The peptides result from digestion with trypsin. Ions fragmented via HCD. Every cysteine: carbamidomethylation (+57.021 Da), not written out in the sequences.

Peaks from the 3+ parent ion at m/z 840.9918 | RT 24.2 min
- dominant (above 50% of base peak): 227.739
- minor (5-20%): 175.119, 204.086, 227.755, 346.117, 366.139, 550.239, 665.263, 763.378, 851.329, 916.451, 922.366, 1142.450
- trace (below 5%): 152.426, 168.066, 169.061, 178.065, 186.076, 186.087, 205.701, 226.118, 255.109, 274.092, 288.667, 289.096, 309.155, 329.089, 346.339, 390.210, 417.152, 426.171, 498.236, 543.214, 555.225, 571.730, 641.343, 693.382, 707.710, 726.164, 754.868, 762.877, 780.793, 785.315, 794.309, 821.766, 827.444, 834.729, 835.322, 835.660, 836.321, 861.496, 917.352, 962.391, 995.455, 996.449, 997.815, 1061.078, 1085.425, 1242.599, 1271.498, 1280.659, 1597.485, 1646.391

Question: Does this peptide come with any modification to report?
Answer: Nope.

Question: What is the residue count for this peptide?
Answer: Length: 22 residues.

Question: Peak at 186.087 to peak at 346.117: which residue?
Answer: gap=160.030; residue=cysteine (C) with carbamidomethylation; residue mass=160.031

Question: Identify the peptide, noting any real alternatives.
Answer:
1. GQCANGTCLCQEGYAGEDCSQR (99%)

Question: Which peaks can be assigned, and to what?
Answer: {"y1 +R": 175.119, "y3 +SQ": 390.210, "y4 +C": 550.239, "y5 +D": 665.263, "y6 +E": 794.309, "y7 +G": 851.329, "y7++": 426.171, "y8 +A": 922.366, "y9 +Y": 1085.425, "y9++": 543.214, "y10 +G": 1142.450, "y10++": 571.730, "y11 +E": 1271.498, "b2 +GQ": 186.087, "b3 +C": 346.117, "b4 +A": 417.152, "b2-NH3": 169.061, "b3-NH3": 329.089, "p-NH3+++": 835.322, "p-NH3+++ 13C": 835.660}

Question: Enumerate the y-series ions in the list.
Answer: y1, y3, y4, y5, y6, y7, y8, y9, y10 and y11.

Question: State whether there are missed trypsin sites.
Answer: No, none.

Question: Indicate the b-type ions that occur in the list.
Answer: b2, b3 and b4.

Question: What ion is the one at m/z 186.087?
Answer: m/z 186.087 = b2; the first 2 residues (GQ), charge 1+.